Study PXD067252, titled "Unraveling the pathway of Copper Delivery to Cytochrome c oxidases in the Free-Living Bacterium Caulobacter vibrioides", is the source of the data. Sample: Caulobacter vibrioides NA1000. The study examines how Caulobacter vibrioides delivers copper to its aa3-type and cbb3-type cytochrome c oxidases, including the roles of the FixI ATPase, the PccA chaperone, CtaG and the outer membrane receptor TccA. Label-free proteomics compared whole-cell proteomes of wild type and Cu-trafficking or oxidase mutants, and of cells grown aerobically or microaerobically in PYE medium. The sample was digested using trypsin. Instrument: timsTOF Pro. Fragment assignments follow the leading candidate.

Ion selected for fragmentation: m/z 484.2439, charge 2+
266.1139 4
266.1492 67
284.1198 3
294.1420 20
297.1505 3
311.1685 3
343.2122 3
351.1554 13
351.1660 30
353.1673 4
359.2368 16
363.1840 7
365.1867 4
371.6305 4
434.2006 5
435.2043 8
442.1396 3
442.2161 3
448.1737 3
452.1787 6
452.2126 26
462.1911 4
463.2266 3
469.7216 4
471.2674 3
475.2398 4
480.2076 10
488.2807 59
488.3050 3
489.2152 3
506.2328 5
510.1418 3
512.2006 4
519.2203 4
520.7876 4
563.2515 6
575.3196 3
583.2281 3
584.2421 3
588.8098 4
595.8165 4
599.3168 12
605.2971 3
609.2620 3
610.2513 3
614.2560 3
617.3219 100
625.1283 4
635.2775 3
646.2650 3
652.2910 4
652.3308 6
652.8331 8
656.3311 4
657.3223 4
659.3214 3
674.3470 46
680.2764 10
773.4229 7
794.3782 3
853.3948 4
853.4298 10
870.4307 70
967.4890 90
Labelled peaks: none
Candidate: no reliable match
Precursor neutral mass: 966.473 Da